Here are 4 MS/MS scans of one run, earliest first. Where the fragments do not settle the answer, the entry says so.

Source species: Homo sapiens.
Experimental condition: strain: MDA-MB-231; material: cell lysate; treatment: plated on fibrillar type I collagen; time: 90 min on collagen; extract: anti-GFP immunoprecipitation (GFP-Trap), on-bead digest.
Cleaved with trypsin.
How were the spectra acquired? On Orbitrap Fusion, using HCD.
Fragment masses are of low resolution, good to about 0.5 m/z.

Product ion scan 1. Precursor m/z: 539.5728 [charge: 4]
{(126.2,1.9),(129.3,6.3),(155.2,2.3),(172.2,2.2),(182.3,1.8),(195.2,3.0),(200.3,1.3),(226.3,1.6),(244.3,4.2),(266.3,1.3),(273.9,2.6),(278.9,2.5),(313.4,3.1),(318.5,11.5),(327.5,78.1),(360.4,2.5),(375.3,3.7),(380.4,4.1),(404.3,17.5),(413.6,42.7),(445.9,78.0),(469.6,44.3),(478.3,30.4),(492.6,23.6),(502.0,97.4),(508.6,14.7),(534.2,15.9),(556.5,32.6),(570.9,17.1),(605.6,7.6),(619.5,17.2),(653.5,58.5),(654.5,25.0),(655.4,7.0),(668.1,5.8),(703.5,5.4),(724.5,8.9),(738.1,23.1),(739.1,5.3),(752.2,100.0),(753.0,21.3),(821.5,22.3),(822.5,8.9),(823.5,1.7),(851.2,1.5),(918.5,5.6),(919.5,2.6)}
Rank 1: RTSTLTRPKVPPPAPPSKPK (prob. 90%)
Formula: C97H167N29O26
Calculated monoisotopic mass: 2154.2637 Da
Organism: Homo sapiens
Peak labels:
ion	m/z
y2	244.3
y5²⁺	278.9
y6²⁺	327.5
b11³⁺	413.6
b12³⁺	445.9
b13³⁺	478.3
b14³⁺	502.0
y10²⁺	508.6
b15³⁺	534.2
y5	556.5
b10²⁺ or y16³⁺	570.9
b11²⁺	619.5
y6	653.5
y6 M+1	654.5
b12²⁺	668.1
y7	724.5
b14²⁺	752.2
y8	821.5
y8 M+1	822.5
y9	918.5
y9 M+1	919.5

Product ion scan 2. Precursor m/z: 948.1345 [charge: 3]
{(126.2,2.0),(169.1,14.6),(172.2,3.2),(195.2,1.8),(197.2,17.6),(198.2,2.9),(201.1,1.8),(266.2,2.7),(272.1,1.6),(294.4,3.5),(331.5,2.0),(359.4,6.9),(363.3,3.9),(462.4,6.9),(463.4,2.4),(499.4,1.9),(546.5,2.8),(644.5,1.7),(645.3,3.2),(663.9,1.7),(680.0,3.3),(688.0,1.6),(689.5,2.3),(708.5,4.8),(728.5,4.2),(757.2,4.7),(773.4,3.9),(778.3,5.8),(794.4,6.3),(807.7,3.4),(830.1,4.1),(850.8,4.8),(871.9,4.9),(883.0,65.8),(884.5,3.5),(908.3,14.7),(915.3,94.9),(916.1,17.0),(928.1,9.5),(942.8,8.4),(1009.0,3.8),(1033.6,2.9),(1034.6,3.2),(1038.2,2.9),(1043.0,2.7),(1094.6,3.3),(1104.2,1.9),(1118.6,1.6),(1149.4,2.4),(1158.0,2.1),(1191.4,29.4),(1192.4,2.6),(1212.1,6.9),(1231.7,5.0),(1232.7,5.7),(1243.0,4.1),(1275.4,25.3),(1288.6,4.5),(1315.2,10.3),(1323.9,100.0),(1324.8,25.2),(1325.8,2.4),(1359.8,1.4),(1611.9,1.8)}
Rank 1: VPPPAPPSKPKEAEEGPTGASESQDSPR (prob. 90%)
Formula: C121H192N34O45
Calculated monoisotopic mass: 2841.3781 Da
Organism: Homo sapiens
Peak labels:
ion	m/z
a2	169.1
b2	197.2
b3	294.4
y3	359.4
a4	363.3
b5	462.4
b5 M+1	463.4
y6	689.5
b15²⁺	778.3
y26³⁺	883.0
y27³⁺	915.3
y10	1033.6
y23²⁺	1191.4
y12	1231.7
y25²⁺	1275.4
y13	1288.6
y26²⁺	1323.9
b16	1611.9

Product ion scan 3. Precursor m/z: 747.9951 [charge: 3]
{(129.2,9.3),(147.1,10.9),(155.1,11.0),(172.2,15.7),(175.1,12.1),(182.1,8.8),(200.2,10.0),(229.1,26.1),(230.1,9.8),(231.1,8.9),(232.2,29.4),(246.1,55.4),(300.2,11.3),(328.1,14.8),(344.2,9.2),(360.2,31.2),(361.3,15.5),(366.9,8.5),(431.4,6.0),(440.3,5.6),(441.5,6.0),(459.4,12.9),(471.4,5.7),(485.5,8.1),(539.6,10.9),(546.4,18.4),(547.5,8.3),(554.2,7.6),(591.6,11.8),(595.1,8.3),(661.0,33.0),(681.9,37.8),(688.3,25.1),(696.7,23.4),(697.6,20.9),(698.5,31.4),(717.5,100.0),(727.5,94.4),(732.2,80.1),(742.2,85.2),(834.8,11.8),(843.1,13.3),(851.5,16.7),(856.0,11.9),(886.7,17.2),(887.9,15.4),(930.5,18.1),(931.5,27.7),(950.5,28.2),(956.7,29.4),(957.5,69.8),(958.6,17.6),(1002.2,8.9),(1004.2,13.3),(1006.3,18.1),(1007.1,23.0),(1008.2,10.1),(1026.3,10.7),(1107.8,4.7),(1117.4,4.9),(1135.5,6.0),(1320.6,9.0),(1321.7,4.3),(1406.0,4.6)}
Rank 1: unknown

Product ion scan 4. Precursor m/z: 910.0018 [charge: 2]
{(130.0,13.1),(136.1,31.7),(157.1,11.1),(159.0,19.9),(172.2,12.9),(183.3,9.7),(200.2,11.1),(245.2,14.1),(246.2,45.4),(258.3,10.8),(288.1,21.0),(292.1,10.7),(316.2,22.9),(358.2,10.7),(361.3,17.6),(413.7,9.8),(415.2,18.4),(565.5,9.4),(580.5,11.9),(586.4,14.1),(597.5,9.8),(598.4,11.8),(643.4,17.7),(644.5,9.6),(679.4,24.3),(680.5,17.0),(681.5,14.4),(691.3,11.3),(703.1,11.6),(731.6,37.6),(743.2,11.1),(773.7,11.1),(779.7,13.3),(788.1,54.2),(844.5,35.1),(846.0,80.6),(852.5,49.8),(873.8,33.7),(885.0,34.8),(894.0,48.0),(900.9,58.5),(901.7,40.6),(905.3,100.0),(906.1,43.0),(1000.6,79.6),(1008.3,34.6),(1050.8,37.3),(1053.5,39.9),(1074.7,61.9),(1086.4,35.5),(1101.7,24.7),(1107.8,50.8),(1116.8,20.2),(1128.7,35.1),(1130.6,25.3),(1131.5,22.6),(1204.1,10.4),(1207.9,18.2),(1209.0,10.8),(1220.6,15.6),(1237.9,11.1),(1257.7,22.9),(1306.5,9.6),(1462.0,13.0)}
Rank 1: DEIGFEKGVTVEVIRK (prob. 99%)
Formula: C81H135N21O26
Calculated monoisotopic mass: 1817.9887 Da
Organism: Homo sapiens
Peak labels:
ion	m/z
y1-NH3	130.0
b2	245.2
b3	358.2
b4	415.2
b6	691.3
y12²⁺	703.1
y13²⁺	731.6
y14²⁺	788.1
y7	844.5
y15²⁺	852.5
precursor-H2O²⁺	900.9
y9	1000.6
y10	1128.7
y11	1257.7
y13	1462.0